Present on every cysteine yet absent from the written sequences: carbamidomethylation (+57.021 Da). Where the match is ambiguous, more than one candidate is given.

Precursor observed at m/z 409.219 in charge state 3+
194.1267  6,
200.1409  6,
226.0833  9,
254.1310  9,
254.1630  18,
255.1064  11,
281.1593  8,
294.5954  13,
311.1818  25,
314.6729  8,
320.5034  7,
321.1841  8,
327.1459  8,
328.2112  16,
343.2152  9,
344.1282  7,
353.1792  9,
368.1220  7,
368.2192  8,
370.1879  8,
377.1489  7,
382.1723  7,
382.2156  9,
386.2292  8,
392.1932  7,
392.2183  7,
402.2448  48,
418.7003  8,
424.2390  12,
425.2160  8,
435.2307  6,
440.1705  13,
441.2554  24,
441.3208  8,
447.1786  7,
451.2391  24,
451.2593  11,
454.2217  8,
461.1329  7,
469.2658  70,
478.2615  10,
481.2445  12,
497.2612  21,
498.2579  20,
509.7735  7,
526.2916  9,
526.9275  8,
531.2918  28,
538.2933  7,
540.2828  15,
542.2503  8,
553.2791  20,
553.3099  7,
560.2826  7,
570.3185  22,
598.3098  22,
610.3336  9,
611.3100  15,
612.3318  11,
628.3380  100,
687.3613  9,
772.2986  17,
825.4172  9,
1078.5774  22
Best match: RPGWTPENLR (99%)
Monoisotopic mass: 1224.6364 Da
Bond coverage: 6 of 9
Protein's organism: Caulobacter vibrioides
Measured neutral mass: 1224.635 Da
Interpreted peaks:
194.1267  6 (none),
200.1409  6 (none),
226.0833  9 (none),
254.1310  9 (none),
254.1630  18 (b2),
255.1064  11 (none),
281.1593  8 (none),
294.5954  13 (none),
311.1818  25 (b3),
314.6729  8 (y5^2),
320.5034  7 (none),
321.1841  8 (none),
327.1459  8 (none),
328.2112  16 (none),
343.2152  9 (none),
344.1282  7 (none),
353.1792  9 (none),
368.1220  7 (none),
368.2192  8 (none),
370.1879  8 (none),
377.1489  7 (none),
382.1723  7 (none),
382.2156  9 (none),
386.2292  8 (none),
392.1932  7 (none),
392.2183  7 (none),
402.2448  48 (y3),
418.7003  8 (none),
424.2390  12 (none),
425.2160  8 (none),
435.2307  6 (none),
440.1705  13 (none),
441.2554  24 (none),
441.3208  8 (none),
447.1786  7 (none),
451.2391  24 (none),
451.2593  11 (none),
454.2217  8 (none),
461.1329  7 (none),
469.2658  70 (a4),
478.2615  10 (none),
481.2445  12 (none),
497.2612  21 (b4),
498.2579  20 (none),
509.7735  7 (none),
526.2916  9 (none),
526.9275  8 (none),
531.2918  28 (y4),
538.2933  7 (none),
540.2828  15 (none),
542.2503  8 (none),
553.2791  20 (none),
553.3099  7 (none),
560.2826  7 (none),
570.3185  22 (none),
598.3098  22 (b5),
610.3336  9 (y5-18),
611.3100  15 (y5-17),
612.3318  11 (none),
628.3380  100 (y5),
687.3613  9 (none),
772.2986  17 (none),
825.4172  9 (none),
1078.5774  22 (none)

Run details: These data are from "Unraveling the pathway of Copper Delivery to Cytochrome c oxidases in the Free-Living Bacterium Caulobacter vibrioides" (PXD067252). The sample analysed here came from Caulobacter vibrioides NA1000. Recorded for this sample: strain: NA1000; material: whole cells. The digesting enzyme was trypsin. The peptides were measured on timsTOF Pro.